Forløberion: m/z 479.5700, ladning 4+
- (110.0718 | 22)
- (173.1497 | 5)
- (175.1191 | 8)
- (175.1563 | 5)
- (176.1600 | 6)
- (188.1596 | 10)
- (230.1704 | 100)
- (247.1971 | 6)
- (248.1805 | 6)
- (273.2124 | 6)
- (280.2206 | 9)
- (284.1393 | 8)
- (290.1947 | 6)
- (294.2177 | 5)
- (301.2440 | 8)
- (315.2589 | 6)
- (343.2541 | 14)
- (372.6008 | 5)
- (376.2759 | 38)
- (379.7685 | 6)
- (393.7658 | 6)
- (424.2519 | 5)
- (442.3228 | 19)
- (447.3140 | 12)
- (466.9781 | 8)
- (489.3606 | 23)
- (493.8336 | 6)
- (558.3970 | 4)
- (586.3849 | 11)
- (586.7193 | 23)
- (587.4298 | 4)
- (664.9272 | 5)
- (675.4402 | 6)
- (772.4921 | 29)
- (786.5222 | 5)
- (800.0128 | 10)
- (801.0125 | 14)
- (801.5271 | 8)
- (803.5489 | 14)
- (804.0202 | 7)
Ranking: {"(+229.16)-K(+229.16)AQK(+229.16)PWLK(+229.16)": 0.90}
Mass error: -4.2 ppm
Bonds covered: 6 of 7
Neutral mass: 1914.251 Da
Residues the ladder does not order: A2-Q3
Fragment matches:
- (110.0718 | 22) "unassigned"
- (173.1497 | 5) "unassigned"
- (175.1191 | 8) "unassigned"
- (175.1563 | 5) "unassigned"
- (176.1600 | 6) "unassigned"
- (188.1596 | 10) "unassigned"
- (230.1704 | 100) "whole tag"
- (247.1971 | 6) "unassigned"
- (248.1805 | 6) "unassigned"
- (273.2124 | 6) "unassigned"
- (280.2206 | 9) "unassigned"
- (284.1393 | 8) "unassigned"
- (290.1947 | 6) "unassigned"
- (294.2177 | 5) "b1²⁺"
- (301.2440 | 8) "unassigned"
- (315.2589 | 6) "unassigned"
- (343.2541 | 14) "unassigned"
- (372.6008 | 5) "unassigned"
- (376.2759 | 38) "y1"
- (379.7685 | 6) "unassigned"
- (393.7658 | 6) "b3²⁺"
- (424.2519 | 5) "unassigned"
- (442.3228 | 19) "unassigned"
- (447.3140 | 12) "unassigned"
- (466.9781 | 8) "unassigned"
- (489.3606 | 23) "y2"
- (493.8336 | 6) "unassigned"
- (558.3970 | 4) "unassigned"
- (586.3849 | 11) "unassigned"
- (586.7193 | 23) "unassigned"
- (587.4298 | 4) "b1"
- (664.9272 | 5) "y7²⁺"
- (675.4402 | 6) "y3"
- (772.4921 | 29) "y4"
- (786.5222 | 5) "b3"
- (800.0128 | 10) "unassigned"
- (801.0125 | 14) "unassigned"
- (801.5271 | 8) "unassigned"
- (803.5489 | 14) "unassigned"
- (804.0202 | 7) "unassigned"

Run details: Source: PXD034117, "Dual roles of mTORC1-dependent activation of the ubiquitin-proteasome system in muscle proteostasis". Biological source: Mus musculus. Sample details: material: skeletal muscle. Protease used: trypsin. Which instrument? Q Exactive HF.